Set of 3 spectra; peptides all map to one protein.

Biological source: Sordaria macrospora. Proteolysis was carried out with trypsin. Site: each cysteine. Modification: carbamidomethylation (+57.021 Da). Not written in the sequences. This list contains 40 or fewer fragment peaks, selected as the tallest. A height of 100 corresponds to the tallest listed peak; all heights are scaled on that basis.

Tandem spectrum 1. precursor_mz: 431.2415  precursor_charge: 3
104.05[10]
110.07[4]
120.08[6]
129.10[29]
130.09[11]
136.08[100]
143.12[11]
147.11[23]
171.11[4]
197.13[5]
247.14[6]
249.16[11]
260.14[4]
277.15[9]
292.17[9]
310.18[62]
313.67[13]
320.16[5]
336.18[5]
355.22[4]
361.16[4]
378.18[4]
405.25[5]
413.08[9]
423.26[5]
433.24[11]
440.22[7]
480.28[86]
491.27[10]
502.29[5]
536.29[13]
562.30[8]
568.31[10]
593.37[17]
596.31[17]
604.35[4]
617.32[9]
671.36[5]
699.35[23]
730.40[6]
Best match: MKLYYIGIYK - secure, 99%
Peak labels: 147.11 -> y1 | 310.18 -> y2 | 423.26 -> y3 | 480.28 -> y4 | 593.37 -> y5 | 260.14 -> b2 | 536.29 -> b4 | 699.35 -> b5 | 129.10 -> y1-H2O | 130.09 -> y1-NH3 | 292.17 -> y2-H2O | 405.25 -> y3-H2O | 355.22 -> b3-H2O | 671.36 -> a5 | 143.12 -> internal IG-CO | 171.11 -> internal IG | 249.16 -> internal LY-CO | 277.15 -> internal LY | 440.22 -> internal LYY | 568.31 -> internal KLYY | 104.05 -> imm M | 136.08 -> imm Y

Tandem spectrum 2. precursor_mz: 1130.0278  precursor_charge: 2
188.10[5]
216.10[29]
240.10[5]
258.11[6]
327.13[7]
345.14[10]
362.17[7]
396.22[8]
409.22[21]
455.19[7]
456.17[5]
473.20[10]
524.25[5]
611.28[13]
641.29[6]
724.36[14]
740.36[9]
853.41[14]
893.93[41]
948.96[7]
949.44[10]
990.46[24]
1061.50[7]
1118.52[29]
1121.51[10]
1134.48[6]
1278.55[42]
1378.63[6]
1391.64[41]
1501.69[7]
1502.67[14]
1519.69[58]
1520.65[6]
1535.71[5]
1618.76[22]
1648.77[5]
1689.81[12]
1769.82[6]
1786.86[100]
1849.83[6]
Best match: NTEQPAVQLCGAHELSDFSR - secure, 99%
Peak labels: 409.22 -> y3 | 524.25 -> y4 | 611.28 -> y5 | 724.36 -> y6 | 853.41 -> y7 | 990.46 -> y8 | 1061.50 -> y9 | 1118.52 -> y10 | 1278.55 -> y11 | 1391.64 -> y12 | 1519.69 -> y13 | 1618.76 -> y14 | 1689.81 -> y15 | 1786.86 -> y16 | 893.93 -> y16++ | 216.10 -> b2 | 345.14 -> b3 | 473.20 -> b4 | 641.29 -> b6 | 740.36 -> b7 | 1648.77 -> b15 | 1501.69 -> y13-H2O | 1502.67 -> y13-NH3 | 1769.82 -> y16-NH3 | 948.96 -> y17-H2O++ | 949.44 -> y17-NH3++ | 327.13 -> b3-H2O | 455.19 -> b4-H2O | 456.17 -> b4-NH3 | 188.10 -> a2 | 1121.51 -> precursor-NH3++ | 240.10 -> internal EQ-H2O | 258.11 -> internal EQ | 396.22 -> internal QPAV

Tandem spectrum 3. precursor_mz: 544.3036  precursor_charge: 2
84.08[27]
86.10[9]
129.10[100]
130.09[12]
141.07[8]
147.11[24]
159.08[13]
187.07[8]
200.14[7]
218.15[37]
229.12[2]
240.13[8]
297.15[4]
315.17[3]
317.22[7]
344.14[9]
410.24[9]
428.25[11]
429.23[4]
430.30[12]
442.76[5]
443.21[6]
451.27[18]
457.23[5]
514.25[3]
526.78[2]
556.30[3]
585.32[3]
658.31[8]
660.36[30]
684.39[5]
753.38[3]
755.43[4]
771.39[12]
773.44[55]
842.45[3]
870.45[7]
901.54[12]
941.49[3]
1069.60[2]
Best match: GEKLDDLVAK - secure, 99%
Peak labels: 147.11 -> y1 | 218.15 -> y2 | 317.22 -> y3 | 430.30 -> y4 | 660.36 -> y6 | 773.44 -> y7 | 901.54 -> y8 | 451.27 -> y8++ | 187.07 -> b2 | 315.17 -> b3 | 428.25 -> b4 | 658.31 -> b6 | 771.39 -> b7 | 870.45 -> b8 | 941.49 -> b9 | 129.10 -> y1-H2O | 130.09 -> y1-NH3 | 200.14 -> y2-H2O | 755.43 -> y7-H2O | 442.76 -> y8-NH3++ | 297.15 -> b3-H2O | 410.24 -> b4-H2O | 753.38 -> b7-H2O | 159.08 -> a2 | 229.12 -> internal LD | 344.14 -> internal LDD | 443.21 -> internal DDLV | 457.23 -> internal LDDL | 84.08 -> imm K-NH3 | 86.10 -> imm L/I

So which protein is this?
Synaptobrevin homolog YKT6 (SMACR_01930, A0A8S8ZGL1).

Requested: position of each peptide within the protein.
MKLYYIGIYK (1-10), NTEQPAVQLCGAHELSDFSR (11-30), GEKLDDLVAK (164-173).

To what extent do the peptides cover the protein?
The peptides include 40 of the 198 residues of the protein (20%).